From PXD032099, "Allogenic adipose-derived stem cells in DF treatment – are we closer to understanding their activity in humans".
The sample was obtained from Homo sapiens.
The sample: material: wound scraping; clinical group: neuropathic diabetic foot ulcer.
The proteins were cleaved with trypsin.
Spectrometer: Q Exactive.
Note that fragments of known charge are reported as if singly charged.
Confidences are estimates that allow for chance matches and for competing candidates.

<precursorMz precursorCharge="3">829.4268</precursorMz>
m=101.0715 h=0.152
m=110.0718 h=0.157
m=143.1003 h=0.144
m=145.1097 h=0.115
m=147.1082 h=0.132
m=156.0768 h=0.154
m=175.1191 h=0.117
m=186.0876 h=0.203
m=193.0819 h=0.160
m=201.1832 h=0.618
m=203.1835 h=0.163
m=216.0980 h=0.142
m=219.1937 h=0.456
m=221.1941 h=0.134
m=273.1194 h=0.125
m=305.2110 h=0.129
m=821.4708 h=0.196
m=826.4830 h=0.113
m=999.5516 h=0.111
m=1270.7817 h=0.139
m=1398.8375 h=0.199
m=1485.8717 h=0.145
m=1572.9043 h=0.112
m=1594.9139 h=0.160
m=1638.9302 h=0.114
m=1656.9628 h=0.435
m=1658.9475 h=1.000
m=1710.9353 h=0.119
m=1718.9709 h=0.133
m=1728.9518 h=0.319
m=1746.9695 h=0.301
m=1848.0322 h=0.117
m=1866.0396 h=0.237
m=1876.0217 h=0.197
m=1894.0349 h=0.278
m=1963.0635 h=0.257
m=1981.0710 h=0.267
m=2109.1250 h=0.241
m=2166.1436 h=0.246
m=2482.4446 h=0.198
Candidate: QTRPILK(itraq8)EQSSSSFSQGQSS
Match confidence: 0.99
Not ruled out: nothing close
PTMs: an iTRAQ 8-plex tag on K7; Calculated mass: 2485.2715 Da; Share of listed intensity explained: 44%; Protein's organism: Homo sapiens
Fragment annotation: 101.0715 [a1] | 193.0819 [y2] | 273.1194 [internal-SQG] | 305.2110 [intact tag] | 821.4708 [b12-H2O^2] | 1270.7817 [b8] | 1398.8375 [b9] | 1485.8717 [b10] | 1572.9043 [b11] | 1718.9709 [a13] | 1728.9518 [b13-H2O] | 1746.9695 [b13] | 1866.0396 [a14] | 1876.0217 [b14-H2O] | 1894.0349 [b14] | 1963.0635 [b15-H2O] | 1981.0710 [b15] | 2109.1250 [b16] | 2166.1436 [b17]